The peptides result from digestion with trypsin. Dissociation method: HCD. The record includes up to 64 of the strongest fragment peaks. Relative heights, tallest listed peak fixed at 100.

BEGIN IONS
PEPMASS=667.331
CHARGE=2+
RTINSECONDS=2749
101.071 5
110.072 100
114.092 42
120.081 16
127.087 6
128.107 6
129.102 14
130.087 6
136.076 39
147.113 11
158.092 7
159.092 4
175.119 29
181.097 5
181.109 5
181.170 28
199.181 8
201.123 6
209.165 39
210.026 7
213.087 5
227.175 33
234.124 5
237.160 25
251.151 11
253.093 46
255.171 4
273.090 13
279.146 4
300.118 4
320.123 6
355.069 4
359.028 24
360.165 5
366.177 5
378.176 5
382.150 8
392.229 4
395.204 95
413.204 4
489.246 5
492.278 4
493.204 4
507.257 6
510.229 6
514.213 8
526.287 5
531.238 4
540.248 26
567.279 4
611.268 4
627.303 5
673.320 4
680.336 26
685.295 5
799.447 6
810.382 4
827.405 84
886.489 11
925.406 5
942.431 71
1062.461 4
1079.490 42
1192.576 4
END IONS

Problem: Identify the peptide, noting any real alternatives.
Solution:
1) [+42.0106]-VLHDFGLDGYR, probability 99%

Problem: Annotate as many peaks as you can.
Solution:
  110.07 immonium H
  114.09 a1
  120.08 immonium F
  136.08 immonium Y
  158.09 y1-NH3
  175.12 y1
  227.18 a2
  237.16 b2-H2O
  251.15 internal LH
  253.09 internal HD
  255.17 b2
  320.12 internal DFG
  366.18 internal LHD
  378.18 y3-NH3
  392.23 b3
  395.20 y3
  489.25 b4-H2O
  493.20 y4-NH3
  507.26 b4
  510.23 y4
  531.24 y9-H2O++
  540.25 y9++
  680.34 y6
  810.38 y7-NH3
  827.41 y7
  925.41 y8-NH3
  942.43 y8
  1062.46 y9-NH3
  1079.49 y9
  1192.58 y10

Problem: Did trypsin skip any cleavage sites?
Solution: None.

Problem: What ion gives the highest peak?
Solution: Peak m/z 110.072 -> immonium H: the immonium ion of histidine.